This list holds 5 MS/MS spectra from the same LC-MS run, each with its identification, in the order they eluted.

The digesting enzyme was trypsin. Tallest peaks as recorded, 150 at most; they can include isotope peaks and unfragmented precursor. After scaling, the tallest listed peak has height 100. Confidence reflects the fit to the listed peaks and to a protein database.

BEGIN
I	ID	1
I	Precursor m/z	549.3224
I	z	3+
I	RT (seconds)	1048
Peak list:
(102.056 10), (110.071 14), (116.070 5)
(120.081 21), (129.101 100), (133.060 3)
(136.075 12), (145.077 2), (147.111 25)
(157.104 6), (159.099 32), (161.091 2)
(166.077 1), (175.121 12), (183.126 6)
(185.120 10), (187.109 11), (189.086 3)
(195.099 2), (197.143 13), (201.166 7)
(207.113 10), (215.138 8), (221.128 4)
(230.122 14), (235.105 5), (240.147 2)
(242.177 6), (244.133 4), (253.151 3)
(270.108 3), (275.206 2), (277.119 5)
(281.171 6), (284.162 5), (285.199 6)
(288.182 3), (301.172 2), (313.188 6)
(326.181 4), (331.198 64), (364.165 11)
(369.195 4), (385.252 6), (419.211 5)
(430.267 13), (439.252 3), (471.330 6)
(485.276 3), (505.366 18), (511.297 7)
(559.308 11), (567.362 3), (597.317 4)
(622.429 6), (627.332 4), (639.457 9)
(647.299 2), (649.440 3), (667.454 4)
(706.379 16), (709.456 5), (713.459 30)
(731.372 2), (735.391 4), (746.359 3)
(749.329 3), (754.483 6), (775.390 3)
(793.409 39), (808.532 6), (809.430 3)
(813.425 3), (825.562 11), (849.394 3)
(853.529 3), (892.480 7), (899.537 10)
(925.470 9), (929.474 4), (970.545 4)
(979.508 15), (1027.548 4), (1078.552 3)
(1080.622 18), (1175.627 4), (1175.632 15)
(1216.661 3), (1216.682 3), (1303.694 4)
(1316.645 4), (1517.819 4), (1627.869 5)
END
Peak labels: y1 = 147.111, y3 = 331.198, y4 = 430.267, y5 = 559.308, y6 = 706.379, y7 = 793.409, y8 = 892.480, y9 = 979.508, y11 = 1175.632, b4 = 471.330, b6 = 667.454, b7 = 754.483, b11 = 1216.682, y1-H2O = 129.101, y3-H2O = 313.188, y7-H2O = 775.390, b6-H2O = 649.440, a6 = 639.457, int PVS = 284.162, immonium E = 102.056, immonium F = 120.081
Proposed sequence: KLTKPVSVSFEVPSK [0.99]
Modifications: none
Calculated mass: 1644.9451 Da
Precursor neutral mass: 1644.945 Da

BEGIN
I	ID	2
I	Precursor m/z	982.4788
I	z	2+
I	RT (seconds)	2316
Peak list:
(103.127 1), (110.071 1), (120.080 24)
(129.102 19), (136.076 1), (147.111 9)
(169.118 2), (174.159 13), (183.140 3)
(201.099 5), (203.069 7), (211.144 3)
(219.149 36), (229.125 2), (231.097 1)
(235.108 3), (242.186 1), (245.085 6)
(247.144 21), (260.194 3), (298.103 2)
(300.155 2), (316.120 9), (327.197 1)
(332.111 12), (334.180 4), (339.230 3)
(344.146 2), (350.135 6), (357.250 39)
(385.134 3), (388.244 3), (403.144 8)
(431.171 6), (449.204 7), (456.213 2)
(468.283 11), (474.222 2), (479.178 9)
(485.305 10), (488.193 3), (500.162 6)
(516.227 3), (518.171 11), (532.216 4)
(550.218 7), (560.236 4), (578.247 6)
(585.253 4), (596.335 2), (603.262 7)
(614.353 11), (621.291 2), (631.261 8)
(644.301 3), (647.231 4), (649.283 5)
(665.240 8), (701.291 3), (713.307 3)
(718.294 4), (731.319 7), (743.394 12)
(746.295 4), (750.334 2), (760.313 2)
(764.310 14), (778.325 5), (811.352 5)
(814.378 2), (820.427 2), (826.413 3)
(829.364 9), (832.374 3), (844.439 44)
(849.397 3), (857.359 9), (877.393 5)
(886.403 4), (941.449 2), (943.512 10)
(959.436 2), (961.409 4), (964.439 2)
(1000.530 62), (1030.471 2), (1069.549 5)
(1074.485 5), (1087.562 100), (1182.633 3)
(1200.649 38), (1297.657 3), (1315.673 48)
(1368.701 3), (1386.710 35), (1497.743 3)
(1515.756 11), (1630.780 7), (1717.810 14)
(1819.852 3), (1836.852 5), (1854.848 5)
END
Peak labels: y1 = 147.111, y2 = 260.194, y3 = 357.250, y4 = 485.305, y5 = 614.353, y6 = 743.394, y7 = 844.439, y8 = 943.512, y9 = 1000.530, y10 = 1087.562, y11 = 1200.649, y12 = 1315.673, y13 = 1386.710, y14 = 1515.756, y15 = 1630.780, y16 = 1717.810, b2 = 247.144, b3 = 334.180, b4 = 449.204, b5 = 578.247, b6 = 649.283, b7 = 764.310, b8 = 877.393, y1-H2O = 129.102, y2-H2O = 242.186, y4-NH3 = 468.283, y5-H2O = 596.335, y10-H2O = 1069.549, y11-H2O = 1182.633, y12-H2O = 1297.657, y13-H2O = 1368.701, y14-H2O = 1497.743, b5-H2O = 560.236, b7-H2O = 746.295, a2 = 219.149, a6 = 621.291, a8 = 849.397, int PL = 211.144, int TE = 231.097, int FS = 235.108, int ADL = 300.155, int SDE = 332.111, int FSD = 350.135, int SDEA = 403.144, int FSDE = 479.178, immonium F = 120.080
Proposed sequence: VFSDEADLSGVTEEQPLK [0.99]
Modifications: none
Calculated mass: 1962.9422 Da
Precursor neutral mass: 1962.943 Da

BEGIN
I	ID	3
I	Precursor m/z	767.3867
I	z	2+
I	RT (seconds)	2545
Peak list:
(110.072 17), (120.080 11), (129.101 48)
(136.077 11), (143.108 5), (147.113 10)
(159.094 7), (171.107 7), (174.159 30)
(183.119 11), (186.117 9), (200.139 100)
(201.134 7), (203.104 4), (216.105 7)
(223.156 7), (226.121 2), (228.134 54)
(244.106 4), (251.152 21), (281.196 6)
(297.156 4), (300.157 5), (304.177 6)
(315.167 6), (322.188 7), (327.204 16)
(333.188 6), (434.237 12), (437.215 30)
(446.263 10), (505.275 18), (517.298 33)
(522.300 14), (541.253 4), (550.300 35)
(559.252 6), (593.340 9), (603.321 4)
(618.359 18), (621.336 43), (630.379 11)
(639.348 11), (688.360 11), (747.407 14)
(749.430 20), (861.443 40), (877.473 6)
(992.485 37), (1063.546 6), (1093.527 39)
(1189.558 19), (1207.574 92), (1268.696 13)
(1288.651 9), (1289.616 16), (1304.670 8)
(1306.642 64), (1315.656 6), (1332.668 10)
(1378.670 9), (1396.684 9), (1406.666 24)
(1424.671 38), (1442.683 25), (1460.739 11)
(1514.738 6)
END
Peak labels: y3 = 333.188, y4 = 434.237, y5 = 505.275, y6 = 618.359, y7 = 747.407, y8 = 861.443, y9 = 992.485, y10 = 1093.527, y11 = 1207.574, y12 = 1306.642, b2 = 228.134, b3 = 327.204, y11-H2O = 1189.558, y12-NH3 = 1289.616, a2 = 200.139, int TT = 203.104, int VNT-H2O = 297.156, int VNT = 315.167
Proposed sequence: NIVNTMNELATTGR [0.99]
Modifications: none
Calculated mass: 1532.7617 Da
Precursor neutral mass: 1532.759 Da

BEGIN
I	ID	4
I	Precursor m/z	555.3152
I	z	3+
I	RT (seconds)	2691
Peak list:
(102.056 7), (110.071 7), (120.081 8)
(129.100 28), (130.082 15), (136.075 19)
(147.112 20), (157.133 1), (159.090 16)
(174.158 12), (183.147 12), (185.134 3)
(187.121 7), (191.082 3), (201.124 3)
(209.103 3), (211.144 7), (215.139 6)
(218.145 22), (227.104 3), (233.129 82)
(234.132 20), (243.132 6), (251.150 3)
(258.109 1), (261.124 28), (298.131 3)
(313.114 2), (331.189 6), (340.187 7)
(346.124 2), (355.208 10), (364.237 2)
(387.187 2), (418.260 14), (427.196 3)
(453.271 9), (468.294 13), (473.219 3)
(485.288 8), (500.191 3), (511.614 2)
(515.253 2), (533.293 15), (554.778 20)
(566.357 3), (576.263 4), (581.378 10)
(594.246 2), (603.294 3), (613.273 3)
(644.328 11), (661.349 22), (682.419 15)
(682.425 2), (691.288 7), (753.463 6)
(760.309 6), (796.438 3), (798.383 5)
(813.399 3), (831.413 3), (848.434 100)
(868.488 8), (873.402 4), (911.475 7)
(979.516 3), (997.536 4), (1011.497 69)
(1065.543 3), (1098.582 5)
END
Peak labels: y1 = 147.112, y3 = 355.208, y4 = 468.294, y5 = 581.378, y6 = 682.425, y7 = 753.463, y8 = 868.488, y9 = 997.536, y10 = 1098.582, b2 = 211.144, b4 = 453.271, b5 = 566.357, b7 = 796.438, b8 = 911.475, y2-NH3 = 201.124, y9-H2O = 979.516, b10-H2O = 1065.543, a2 = 183.147, immonium E = 102.056, immonium H = 110.071
Proposed sequence: LPIELTEDATILHAK [0.99]
Modifications: none
Calculated mass: 1662.9192 Da
Precursor neutral mass: 1662.924 Da

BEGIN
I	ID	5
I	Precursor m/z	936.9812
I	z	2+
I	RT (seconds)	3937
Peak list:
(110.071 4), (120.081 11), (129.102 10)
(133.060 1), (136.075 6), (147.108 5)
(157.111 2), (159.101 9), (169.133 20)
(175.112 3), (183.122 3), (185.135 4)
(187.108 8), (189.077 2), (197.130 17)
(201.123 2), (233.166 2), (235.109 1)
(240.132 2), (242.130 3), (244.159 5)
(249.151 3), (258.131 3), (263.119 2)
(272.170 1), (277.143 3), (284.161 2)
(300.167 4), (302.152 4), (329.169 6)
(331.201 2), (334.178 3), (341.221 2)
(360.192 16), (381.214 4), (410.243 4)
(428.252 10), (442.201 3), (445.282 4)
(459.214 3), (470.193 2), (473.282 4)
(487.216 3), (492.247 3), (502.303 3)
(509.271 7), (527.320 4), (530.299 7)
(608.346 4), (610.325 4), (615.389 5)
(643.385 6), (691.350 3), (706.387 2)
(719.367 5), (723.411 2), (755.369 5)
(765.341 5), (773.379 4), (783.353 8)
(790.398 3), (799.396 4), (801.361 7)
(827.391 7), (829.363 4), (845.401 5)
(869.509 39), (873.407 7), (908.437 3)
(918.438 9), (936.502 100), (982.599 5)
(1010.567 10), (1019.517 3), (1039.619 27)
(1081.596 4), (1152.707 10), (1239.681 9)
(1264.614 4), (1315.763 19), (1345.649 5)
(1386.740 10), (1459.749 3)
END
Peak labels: y3 = 331.201, y4 = 428.252, y5 = 527.320, y9 = 1010.567, y10 = 1081.596, y12 = 1239.681, y13 = 1386.740, b5 = 487.216, y1-H2O = 129.102, y4-H2O = 410.243, b5-NH3 = 470.193, immonium F = 120.081
Proposed sequence: GSDNIFGTAPWSIVPSPK [0.90]
Modifications: none
Calculated mass: 1871.9418 Da
Precursor neutral mass: 1871.948 Da